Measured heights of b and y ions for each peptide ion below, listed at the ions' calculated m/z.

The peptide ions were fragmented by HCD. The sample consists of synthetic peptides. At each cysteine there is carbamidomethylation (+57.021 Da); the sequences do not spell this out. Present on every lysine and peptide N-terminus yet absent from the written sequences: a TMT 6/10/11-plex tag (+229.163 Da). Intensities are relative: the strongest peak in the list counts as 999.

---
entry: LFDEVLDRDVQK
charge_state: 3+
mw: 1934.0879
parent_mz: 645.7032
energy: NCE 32
mzs: [252.671, 302.205, 343.254, 376.276, 437.769, 490.323, 495.283, 504.334, 551.825, 601.359, 603.403, 605.350, 609.340, 665.880, 666.854, 716.388, 718.430, 723.393, 734.392, 780.417, 796.928, 833.461, 874.531, 946.545, 1061.572]
intensities: [15, 15, 257, 272, 999, 91, 45, 333, 45, 439, 288, 711, 136, 923, 469, 61, 227, 91, 409, 91, 379, 303, 15, 106, 288]
label: ["y2^2", "y3^2", "b1", "y1", "y5^2", "b2", "y6^2", "y2", "y7^2", "y8^2", "y3", "b3", "b8^2", "y9^2", "b9^2", "b10^2", "y4", "y10^2", "b4", "b11^2", "y11^2", "b5", "y5", "b6", "b7"]

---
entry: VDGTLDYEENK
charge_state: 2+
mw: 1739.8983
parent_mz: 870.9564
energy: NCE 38
mzs: [329.239, 376.276, 444.266, 490.319, 501.287, 602.335, 619.361, 715.419, 748.404, 830.446, 911.467, 993.509, 1026.494, 1122.552, 1251.594, 1297.647, 1365.637, 1412.674]
intensities: [410, 330, 999, 390, 110, 240, 300, 150, 170, 789, 450, 130, 140, 230, 60, 360, 80, 140]
label: ["b1", "y1", "b2", "y2", "b3", "b4", "y3", "b5", "y4", "b6", "y5", "b7", "y6", "b8", "b9", "y9", "b10", "y10"]

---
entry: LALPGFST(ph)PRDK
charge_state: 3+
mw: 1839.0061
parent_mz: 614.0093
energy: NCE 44
mzs: [324.206, 343.254, 372.732, 376.276, 414.291, 491.303, 527.375, 624.428, 681.450, 744.457, 828.518]
intensities: [20, 340, 999, 240, 669, 170, 599, 20, 160, 40, 30]
label: ["y3^2", "b1", "y4^2", "y1", "b2", "y2", "b3", "b4", "b5", "y4", "b6"]

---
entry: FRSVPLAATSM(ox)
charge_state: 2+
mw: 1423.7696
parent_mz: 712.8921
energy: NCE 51
mzs: [166.053, 253.085, 377.239, 408.750, 465.292, 500.811, 533.340, 536.329, 620.372, 719.440, 816.493, 929.577, 1000.614]
intensities: [999, 390, 406, 847, 440, 220, 339, 68, 220, 220, 152, 203, 119]
label: ["y1", "y2", "b1", "b5^2", "b6^2", "b7^2", "b2", "b8^2", "b3", "b4", "b5", "b6", "b7"]

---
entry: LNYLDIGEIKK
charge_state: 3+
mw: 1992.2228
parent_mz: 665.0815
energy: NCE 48
mzs: [343.254, 367.270, 376.276, 423.812, 457.297, 516.845, 573.387, 620.361, 630.900, 687.442, 733.445, 733.534, 846.618, 848.472, 961.556, 1018.577, 1032.682, 1145.766, 1147.620, 1260.793]
intensities: [869, 40, 729, 120, 999, 110, 170, 519, 40, 40, 100, 110, 60, 769, 70, 90, 120, 60, 90, 30]
label: ["b1", "y2^2", "y1", "y3^2", "b2", "y5^2", "y6^2", "b3", "y7^2", "y8^2", "b4", "y2", "y3", "b5", "b6", "b7", "y5", "y6", "b8", "y7"]

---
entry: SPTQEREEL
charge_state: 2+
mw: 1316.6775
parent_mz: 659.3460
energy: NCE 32
mzs: [132.102, 261.145, 317.202, 390.187, 464.756, 501.249, 515.303, 529.277, 546.288, 593.799, 643.361, 675.331, 772.404, 803.389, 904.437, 1001.490]
intensities: [70, 30, 999, 30, 380, 60, 210, 290, 260, 839, 250, 40, 260, 20, 20, 549]
label: ["y1", "y2", "b1", "y3", "b6^2", "y8^2", "b3", "b7^2", "y4", "b8^2", "b4", "y5", "b5", "y6", "y7", "y8"]

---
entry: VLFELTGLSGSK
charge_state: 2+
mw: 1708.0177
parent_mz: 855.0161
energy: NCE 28
mzs: [329.239, 376.276, 442.323, 463.308, 520.329, 589.391, 607.361, 718.434, 720.445, 777.467, 831.518, 878.514, 932.565, 989.587, 991.599, 1102.671, 1120.641, 1189.703, 1267.710, 1333.756, 1380.794]
intensities: [999, 380, 799, 150, 470, 500, 859, 749, 230, 909, 739, 809, 490, 210, 440, 380, 280, 210, 300, 80, 350]
label: ["b1", "y1", "b2", "y2", "y3", "b3", "y4", "b4", "y5", "y6", "b5", "y7", "b6", "b7", "y8", "b8", "y9", "b9", "y10", "b11", "y11"]

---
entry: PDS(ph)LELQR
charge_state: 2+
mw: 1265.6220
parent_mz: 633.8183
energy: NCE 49
mzs: [175.119, 303.178, 416.262, 442.250, 545.304, 658.388]
intensities: [999, 140, 330, 490, 80, 90]
label: ["y1", "y2", "y3", "b2", "y4", "y5"]

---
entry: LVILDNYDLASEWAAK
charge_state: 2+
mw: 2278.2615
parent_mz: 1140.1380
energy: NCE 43
mzs: [343.254, 376.276, 442.323, 447.313, 518.350, 555.407, 668.491, 704.429, 783.518, 833.472, 897.561, 920.504, 991.541, 1060.624, 1104.625, 1175.651, 1219.652, 1288.735, 1359.772]
intensities: [999, 669, 989, 300, 190, 430, 140, 140, 230, 40, 90, 80, 30, 30, 30, 130, 10, 20, 10]
label: ["b1", "y1", "b2", "y2", "y3", "b3", "b4", "y4", "b5", "y5", "b6", "y6", "y7", "b7", "y8", "b8", "y9", "b9", "b10"]

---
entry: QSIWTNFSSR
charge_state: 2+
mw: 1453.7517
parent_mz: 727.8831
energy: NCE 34
mzs: [175.119, 262.151, 349.183, 358.229, 445.261, 496.251, 558.345, 610.294, 711.342, 744.424, 845.472, 897.421, 959.515, 1010.505, 1097.537, 1106.583, 1193.615]
intensities: [739, 160, 130, 759, 999, 160, 979, 170, 250, 460, 350, 490, 460, 180, 619, 90, 40]
label: ["y1", "y2", "y3", "b1", "b2", "y4", "b3", "y5", "y6", "b4", "b5", "y7", "b6", "y8", "y9", "b7", "b8"]

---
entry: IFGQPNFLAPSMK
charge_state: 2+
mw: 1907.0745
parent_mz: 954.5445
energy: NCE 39
mzs: [343.254, 376.276, 490.323, 507.316, 547.344, 594.348, 675.403, 691.401, 762.438, 772.456, 875.522, 886.498, 1022.591, 1033.567, 1136.634, 1146.651, 1217.688, 1233.686, 1401.773, 1418.766, 1565.835]
intensities: [470, 260, 240, 120, 280, 60, 569, 999, 330, 20, 100, 120, 50, 130, 20, 110, 110, 170, 10, 20, 20]
label: ["b1", "y1", "b2", "y2", "b3", "y3", "b4", "y4", "y5", "b5", "y6", "b6", "y7", "b7", "y8", "b8", "b9", "y9", "b11", "y11", "y12"]

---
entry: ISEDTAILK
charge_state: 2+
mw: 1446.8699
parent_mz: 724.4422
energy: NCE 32
mzs: [343.254, 376.276, 430.286, 489.360, 559.329, 602.444, 673.481, 674.356, 774.529, 775.404, 846.441, 889.556, 959.525, 1018.598, 1072.609, 1105.630]
intensities: [719, 829, 200, 699, 230, 300, 240, 999, 719, 270, 669, 240, 639, 130, 380, 699]
label: ["b1", "y1", "b2", "y2", "b3", "y3", "y4", "b4", "y5", "b5", "b6", "y6", "b7", "y7", "b8", "y8"]